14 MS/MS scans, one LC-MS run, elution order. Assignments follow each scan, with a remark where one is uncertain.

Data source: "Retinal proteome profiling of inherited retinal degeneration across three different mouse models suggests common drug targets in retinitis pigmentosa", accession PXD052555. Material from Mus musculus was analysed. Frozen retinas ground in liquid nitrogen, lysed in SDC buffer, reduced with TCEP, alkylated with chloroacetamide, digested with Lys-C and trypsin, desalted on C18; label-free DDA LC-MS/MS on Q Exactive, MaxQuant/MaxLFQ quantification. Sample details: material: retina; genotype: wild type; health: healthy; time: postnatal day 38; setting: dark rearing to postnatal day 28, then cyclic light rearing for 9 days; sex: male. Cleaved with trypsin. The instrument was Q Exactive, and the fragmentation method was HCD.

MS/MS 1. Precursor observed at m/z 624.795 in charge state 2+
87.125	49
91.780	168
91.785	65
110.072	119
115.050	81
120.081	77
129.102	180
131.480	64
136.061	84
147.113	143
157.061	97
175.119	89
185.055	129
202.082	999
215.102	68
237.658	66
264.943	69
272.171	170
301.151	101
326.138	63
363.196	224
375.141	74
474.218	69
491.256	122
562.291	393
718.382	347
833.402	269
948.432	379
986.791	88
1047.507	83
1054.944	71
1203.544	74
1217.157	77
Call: NSNPSTESVSAR, possible, 60%
Interpreted peaks:
y1+: 175.119
y10+: 1047.507
b2+: 202.082
b2-NH3+: 185.055

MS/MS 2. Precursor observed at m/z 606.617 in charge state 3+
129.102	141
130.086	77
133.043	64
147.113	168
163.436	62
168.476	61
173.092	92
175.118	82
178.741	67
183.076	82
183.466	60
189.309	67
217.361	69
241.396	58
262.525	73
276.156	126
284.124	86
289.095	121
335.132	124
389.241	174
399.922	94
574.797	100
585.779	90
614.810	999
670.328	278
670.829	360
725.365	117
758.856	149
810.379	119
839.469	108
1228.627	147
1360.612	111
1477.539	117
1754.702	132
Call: EATC[Carbamidomethyl]QPSGTRPEDIEK, probable, 90%
Calculated mass: 1816.8261 Da
Explained intensity: 64%
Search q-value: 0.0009
Species: Mus musculus
Interpreted peaks:
y1+: 147.113
y2+: 276.156
y3+: 389.241
y11+: 1228.627
y11++: 614.810
y13++: 758.856
y1-H2O+: 129.102
y1-NH3+: 130.086
y12-NH3++: 670.328
b2-H2O+: 183.076
b3-H2O+: 284.124
a2+: 173.092
internal C[Carbamidomethyl]Q: 289.095
imm. C(cam): 133.043
y12-NH3++ isotope: 670.829

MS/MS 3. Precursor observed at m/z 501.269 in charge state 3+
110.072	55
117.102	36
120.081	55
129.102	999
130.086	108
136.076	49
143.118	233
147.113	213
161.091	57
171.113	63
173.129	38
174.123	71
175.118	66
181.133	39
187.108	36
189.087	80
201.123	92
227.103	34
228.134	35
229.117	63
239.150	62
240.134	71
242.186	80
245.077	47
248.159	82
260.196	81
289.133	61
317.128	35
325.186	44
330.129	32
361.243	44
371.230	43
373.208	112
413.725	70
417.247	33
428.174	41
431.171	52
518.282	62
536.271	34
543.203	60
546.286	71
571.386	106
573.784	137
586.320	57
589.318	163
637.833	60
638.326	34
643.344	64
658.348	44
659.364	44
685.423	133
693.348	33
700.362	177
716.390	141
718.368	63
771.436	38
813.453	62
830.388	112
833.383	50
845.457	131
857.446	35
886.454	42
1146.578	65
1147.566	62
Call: VQKPPTDVTYPEK, probable, 90%
Calculated mass: 1500.7824 Da
Explained intensity: 33%
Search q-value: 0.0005
Species: Mus musculus
Interpreted peaks:
y1+: 147.113
y3+: 373.208
y3++: 187.108
y4+: 536.271
y10++: 573.784
y11++: 637.833
b2+: 228.134
y1-H2O+: 129.102
y1-NH3+: 130.086
y12-NH3++: 693.348
imm. Y: 136.076

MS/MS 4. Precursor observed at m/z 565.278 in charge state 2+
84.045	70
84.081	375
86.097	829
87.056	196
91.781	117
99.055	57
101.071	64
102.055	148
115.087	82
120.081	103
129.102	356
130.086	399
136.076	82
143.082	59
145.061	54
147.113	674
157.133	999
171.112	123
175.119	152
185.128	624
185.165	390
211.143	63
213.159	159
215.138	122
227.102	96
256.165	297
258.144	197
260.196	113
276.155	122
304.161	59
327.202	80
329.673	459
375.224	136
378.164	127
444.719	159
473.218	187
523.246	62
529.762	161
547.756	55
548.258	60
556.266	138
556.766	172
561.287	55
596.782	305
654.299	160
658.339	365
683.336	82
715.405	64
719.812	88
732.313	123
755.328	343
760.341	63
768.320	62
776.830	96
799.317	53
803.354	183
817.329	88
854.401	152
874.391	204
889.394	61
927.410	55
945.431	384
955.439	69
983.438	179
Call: IAANEETPER, confident, 98%
Calculated mass: 1128.5411 Da
Explained intensity: 37%
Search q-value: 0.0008
Species: Mus musculus
Interpreted peaks:
y1+: 175.119
y2+: 304.161
y6+: 760.341
y7+: 874.391
y8+: 945.431
y8++: 473.218
b2+: 185.128
b3+: 256.165
b9+: 955.439
y8-H2O+: 927.410
a2+: 157.133
parent-NH3++: 556.766
imm. E-H2O: 84.045
imm. L/I: 86.097
imm. N: 87.056
imm. E: 102.055

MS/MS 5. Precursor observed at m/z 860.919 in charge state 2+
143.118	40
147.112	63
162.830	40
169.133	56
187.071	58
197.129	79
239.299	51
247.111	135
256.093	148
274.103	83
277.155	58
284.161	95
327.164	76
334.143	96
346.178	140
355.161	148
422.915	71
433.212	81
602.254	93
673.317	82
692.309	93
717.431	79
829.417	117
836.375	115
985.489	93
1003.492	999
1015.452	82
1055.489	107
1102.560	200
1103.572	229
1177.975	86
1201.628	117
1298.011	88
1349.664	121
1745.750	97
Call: GESVM[Oxidation]VVPTLSEEEAK, probable, 90%
Calculated mass: 1719.8237 Da
Explained intensity: 65%
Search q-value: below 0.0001
Species: Mus musculus
Interpreted peaks:
y1+: 147.112
y6+: 692.309
y9+: 1003.492
y10+: 1102.560
y11+: 1201.628
b2+: 187.071
b3+: 274.103
y9-H2O+: 985.489
b3-H2O+: 256.093
b4-H2O+: 355.161
internal VP-CO: 169.133
internal VP: 197.129
internal VM[Oxidation]: 247.111
internal SVM[Oxidation]: 334.143
internal VM[Oxidation]V: 346.178
internal SVM[Oxidation]V: 433.212
y10+ isotope: 1103.572

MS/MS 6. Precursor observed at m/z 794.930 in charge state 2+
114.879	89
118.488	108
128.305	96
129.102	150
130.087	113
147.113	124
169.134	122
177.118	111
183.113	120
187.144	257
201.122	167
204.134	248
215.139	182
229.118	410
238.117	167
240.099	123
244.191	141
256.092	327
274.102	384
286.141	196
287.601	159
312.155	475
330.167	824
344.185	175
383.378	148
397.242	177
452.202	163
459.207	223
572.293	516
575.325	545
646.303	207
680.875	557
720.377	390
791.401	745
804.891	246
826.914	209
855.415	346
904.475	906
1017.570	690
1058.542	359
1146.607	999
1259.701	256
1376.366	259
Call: IDTIEIITDRQSGK, confident, 99%
Calculated mass: 1587.8468 Da
Explained intensity: 65%
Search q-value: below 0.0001
Species: Mus musculus
Interpreted peaks:
y1+: 147.113
y2+: 204.134
y5+: 575.325
y7+: 791.401
y8+: 904.475
y9+: 1017.570
y10+: 1146.607
y11+: 1259.701
y12++: 680.875
b2+: 229.118
b3+: 330.167
b5+: 572.293
y1-H2O+: 129.102
y1-NH3+: 130.087
b3-H2O+: 312.155
a2+: 201.122
internal TI-CO: 187.144
internal TI: 215.139
internal TIE: 344.185
internal DTIE: 459.207

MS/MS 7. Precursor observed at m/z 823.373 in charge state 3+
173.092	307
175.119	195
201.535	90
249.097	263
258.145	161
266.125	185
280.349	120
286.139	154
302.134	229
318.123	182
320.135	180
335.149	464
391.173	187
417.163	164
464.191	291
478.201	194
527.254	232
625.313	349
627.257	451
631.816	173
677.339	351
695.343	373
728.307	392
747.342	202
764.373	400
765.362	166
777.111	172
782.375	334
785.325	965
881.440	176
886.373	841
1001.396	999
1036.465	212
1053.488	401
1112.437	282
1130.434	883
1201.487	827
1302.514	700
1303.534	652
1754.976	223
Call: QHAASSLSVDGLTAEDTGTYEC[Carbamidomethyl]R, confident, 99%
Calculated mass: 2467.0921 Da
Explained intensity: 87%
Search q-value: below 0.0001
Species: Mus musculus
Interpreted peaks:
y1+: 175.119
y2+: 335.149
y3+: 464.191
y4+: 627.257
y5+: 728.307
y6+: 785.325
y7+: 886.373
y8+: 1001.396
y9+: 1130.434
y10+: 1201.487
y11+: 1302.514
b2+: 266.125
b7+: 695.343
b8+: 782.375
b9+: 881.440
b11+: 1053.488
b11++: 527.254
y2-NH3+: 318.123
y9-H2O+: 1112.437
b2-NH3+: 249.097
b3-NH3+: 320.135
b4-NH3+: 391.173
b5-NH3+: 478.201
b7-H2O+: 677.339
b8-H2O+: 764.373
b8-NH3+: 765.362
b11-NH3+: 1036.465
b13-H2O++: 625.313
internal TA: 173.092
internal DGL: 286.139
internal SVD: 302.134
internal TAED: 417.163

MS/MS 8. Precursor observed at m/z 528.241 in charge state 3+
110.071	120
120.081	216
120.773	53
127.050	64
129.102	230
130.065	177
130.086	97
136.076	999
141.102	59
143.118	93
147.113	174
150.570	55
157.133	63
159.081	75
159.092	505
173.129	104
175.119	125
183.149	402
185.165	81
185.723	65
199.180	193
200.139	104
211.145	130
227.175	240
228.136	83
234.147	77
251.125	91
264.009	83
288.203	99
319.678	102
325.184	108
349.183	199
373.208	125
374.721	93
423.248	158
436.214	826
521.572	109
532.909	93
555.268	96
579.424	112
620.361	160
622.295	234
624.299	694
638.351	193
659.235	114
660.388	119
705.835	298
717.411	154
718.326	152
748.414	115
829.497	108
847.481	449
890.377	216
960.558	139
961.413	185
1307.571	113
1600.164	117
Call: GDYPRWDAWSSSR, confident, 99%
Calculated mass: 1581.6961 Da
Explained intensity: 42%
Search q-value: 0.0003
Species: Mus musculus
Interpreted peaks:
y1+: 175.119
y3+: 349.183
y4+: 436.214
y5+: 622.295
y10++: 624.299
y11++: 705.835
b7+: 890.377
b8+: 961.413
internal PRWD: 555.268
imm. Y: 136.076
imm. W: 159.092

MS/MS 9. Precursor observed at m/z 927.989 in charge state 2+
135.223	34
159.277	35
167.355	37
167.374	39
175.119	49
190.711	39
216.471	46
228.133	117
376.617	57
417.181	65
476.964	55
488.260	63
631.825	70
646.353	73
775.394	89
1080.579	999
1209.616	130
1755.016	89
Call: VQFSALEPGPGPSAQTIR, possible, 60%
Interpreted peaks:
y1+: 175.119
y11+: 1080.579
y12+: 1209.616
b2+: 228.133
b6+: 646.353
b7+: 775.394

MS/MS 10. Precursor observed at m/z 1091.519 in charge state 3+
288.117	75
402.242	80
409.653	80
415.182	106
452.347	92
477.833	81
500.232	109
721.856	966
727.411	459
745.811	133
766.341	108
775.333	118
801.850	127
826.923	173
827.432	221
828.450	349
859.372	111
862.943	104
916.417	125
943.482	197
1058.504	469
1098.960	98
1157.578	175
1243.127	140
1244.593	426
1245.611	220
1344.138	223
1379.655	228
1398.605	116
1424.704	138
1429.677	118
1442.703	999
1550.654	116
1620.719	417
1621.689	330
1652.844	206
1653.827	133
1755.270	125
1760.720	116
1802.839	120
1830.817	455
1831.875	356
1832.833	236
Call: LDGETASDSESRAETAPLPTSVDDTPEVLNR, probable, 90%
Calculated mass: 3271.5328 Da
Explained intensity: 69%
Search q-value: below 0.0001
Species: Mus musculus
Interpreted peaks:
y3+: 402.242
y6+: 727.411
y7+: 828.450
y8+: 943.482
y9+: 1058.504
y10+: 1157.578
y11+: 1244.593
y13+: 1442.703
y13++: 721.856
y15+: 1652.844
y15++: 826.923
y27++: 1429.677
b4+: 415.182
b15++: 775.333
b16+: 1620.719
b17++: 859.372
b18+: 1830.817
y13-H2O+: 1424.704
b15-H2O++: 766.341
b16-H2O++: 801.850
a18+: 1802.839
internal GET: 288.117
internal PTSVD: 500.232
y15++ isotope: 827.432

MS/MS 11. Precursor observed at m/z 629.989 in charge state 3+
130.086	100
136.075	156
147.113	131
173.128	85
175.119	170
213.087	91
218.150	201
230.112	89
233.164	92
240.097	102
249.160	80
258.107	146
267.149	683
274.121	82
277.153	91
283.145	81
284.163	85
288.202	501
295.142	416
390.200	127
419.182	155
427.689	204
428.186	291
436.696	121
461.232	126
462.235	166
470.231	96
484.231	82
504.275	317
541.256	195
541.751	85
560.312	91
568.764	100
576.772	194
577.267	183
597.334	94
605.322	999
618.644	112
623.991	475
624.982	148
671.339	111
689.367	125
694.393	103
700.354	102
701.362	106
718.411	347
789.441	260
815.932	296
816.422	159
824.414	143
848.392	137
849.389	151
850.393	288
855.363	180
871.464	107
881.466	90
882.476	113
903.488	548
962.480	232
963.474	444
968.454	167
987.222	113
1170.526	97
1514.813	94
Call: QEQDRNTLNALTSELR, confident, 99%
Calculated mass: 1886.9446 Da
Explained intensity: 49%
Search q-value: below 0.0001
Species: Mus musculus
Interpreted peaks:
y1+: 175.119
y2+: 288.202
y4+: 504.275
y5+: 605.322
y6+: 718.411
y7+: 789.441
y8+: 903.488
y12++: 694.393
y14++: 815.932
b2+: 258.107
b7++: 436.696
b2-H2O+: 240.097
b7-NH3+: 855.363
b7-H2O++: 427.689
b7-NH3++: 428.186
b8-NH3+: 968.454
b8-H2O++: 484.231
b9-H2O++: 541.256
b9-NH3++: 541.751
b10-H2O++: 576.772
b10-NH3++: 577.267
a2+: 230.112
parent-H2O+++: 623.991

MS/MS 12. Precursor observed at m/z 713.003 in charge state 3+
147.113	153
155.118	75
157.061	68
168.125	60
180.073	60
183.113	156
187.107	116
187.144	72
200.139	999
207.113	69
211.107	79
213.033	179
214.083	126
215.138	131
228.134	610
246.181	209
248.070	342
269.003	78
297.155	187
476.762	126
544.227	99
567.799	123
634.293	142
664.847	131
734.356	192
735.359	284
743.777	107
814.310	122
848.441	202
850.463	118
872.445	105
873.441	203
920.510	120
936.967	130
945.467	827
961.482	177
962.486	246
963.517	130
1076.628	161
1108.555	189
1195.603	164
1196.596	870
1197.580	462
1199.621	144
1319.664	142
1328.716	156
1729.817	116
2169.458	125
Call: SC[Carbamidomethyl]GSSC[Carbamidomethyl]AVHDLIFWRDVK, probable, 90%
Calculated mass: 2135.9881 Da
Explained intensity: 25%
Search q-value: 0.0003
Species: Mus musculus
Interpreted peaks:
y1+: 147.113
y2+: 246.181
y6+: 850.463
y8+: 1076.628
y10+: 1328.716
y10++: 664.847
y14++: 873.441
y16++: 945.467
b2+: 248.070
y16-NH3++: 936.967

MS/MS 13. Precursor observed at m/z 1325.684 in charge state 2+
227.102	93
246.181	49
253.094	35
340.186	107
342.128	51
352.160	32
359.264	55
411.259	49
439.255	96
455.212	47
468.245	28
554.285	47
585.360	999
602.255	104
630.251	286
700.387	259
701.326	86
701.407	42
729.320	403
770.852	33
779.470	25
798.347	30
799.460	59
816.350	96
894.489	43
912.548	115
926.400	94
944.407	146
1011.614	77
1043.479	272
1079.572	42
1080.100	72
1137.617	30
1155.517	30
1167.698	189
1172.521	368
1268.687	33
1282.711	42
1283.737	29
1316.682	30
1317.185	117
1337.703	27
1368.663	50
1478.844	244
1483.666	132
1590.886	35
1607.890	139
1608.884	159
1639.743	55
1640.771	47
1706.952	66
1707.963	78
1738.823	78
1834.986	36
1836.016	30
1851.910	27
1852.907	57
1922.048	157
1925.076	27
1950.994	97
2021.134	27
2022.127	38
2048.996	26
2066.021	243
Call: DYVDHVSQVEPVDGVVLVDPELVK, confident, 99%
Calculated mass: 2649.3538 Da
Explained intensity: 88%
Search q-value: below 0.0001
Species: Mus musculus
Interpreted peaks:
y2+: 246.181
y3+: 359.264
y5+: 585.360
y6+: 700.387
y7+: 799.460
y8+: 912.548
y9+: 1011.614
y11+: 1167.698
y12+: 1282.711
y14+: 1478.844
y15+: 1607.890
y16+: 1706.952
y18+: 1922.048
y19+: 2021.134
b5+: 630.251
b6+: 729.320
b7+: 816.350
b8+: 944.407
b9+: 1043.479
b10+: 1172.521
b13+: 1483.666
b14++: 770.852
b15+: 1639.743
b16+: 1738.823
b17+: 1851.910
b18+: 1950.994
b19+: 2066.021
b7-H2O+: 798.347
b8-H2O+: 926.400
b19-NH3+: 2048.996
a5+: 602.255
a6+: 701.326
parent-H2O++: 1316.682
internal EP: 227.102
internal DH: 253.094
internal PEL: 340.186
internal DPE: 342.128
internal VDH: 352.160
internal PELV: 439.255
internal DPEL: 455.212
internal PVDGV: 468.245
y15+ isotope: 1608.884
y16+ isotope: 1707.963
b17+ isotope: 1852.907
y19+ isotope: 2022.127

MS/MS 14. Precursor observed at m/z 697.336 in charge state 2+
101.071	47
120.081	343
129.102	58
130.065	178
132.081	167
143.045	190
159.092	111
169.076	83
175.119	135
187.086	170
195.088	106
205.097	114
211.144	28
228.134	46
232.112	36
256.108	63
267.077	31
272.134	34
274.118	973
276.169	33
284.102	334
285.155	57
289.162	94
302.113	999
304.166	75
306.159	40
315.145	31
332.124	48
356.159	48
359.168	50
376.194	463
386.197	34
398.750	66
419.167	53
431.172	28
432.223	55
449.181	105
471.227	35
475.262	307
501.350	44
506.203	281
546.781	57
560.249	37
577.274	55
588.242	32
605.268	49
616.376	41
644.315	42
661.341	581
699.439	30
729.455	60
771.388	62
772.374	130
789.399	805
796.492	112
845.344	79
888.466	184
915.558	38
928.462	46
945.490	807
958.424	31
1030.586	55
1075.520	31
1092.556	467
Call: DWFGVQWVSNR, confident, 99%
Calculated mass: 1392.6575 Da
Explained intensity: 80%
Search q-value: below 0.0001
Species: Mus musculus
Interpreted peaks:
y1+: 175.119
y2+: 289.162
y3+: 376.194
y4+: 475.262
y5+: 661.341
y6+: 789.399
y7+: 888.466
y8+: 945.490
y9+: 1092.556
y9++: 546.781
b2+: 302.113
b3+: 449.181
b4+: 506.203
b5+: 605.268
y2-NH3+: 272.134
y3-NH3+: 359.168
y5-NH3+: 644.315
y6-H2O+: 771.388
y6-NH3+: 772.374
y6-H2O++: 386.197
y8-NH3+: 928.462
b2-H2O+: 284.102
b3-H2O+: 431.172
a2+: 274.118
a5+: 577.274
internal FG: 205.097
internal VQ: 228.134
internal GVQ: 285.155
internal FGV: 304.166
internal QW: 315.145
internal FGVQ: 432.223
imm. Q: 101.071
imm. F: 120.081
imm. W: 159.092
Another precursor seems to contribute: GHYTEGAELVDSVLDVVRK, charge 3, m/z 696.36; its peaks: b2+ 195.088, y4+ 501.350, b5+ 588.242, y5+ 616.376, b8+ 845.344, y8+ 915.558, b9+ 958.424, y9+ 1030.586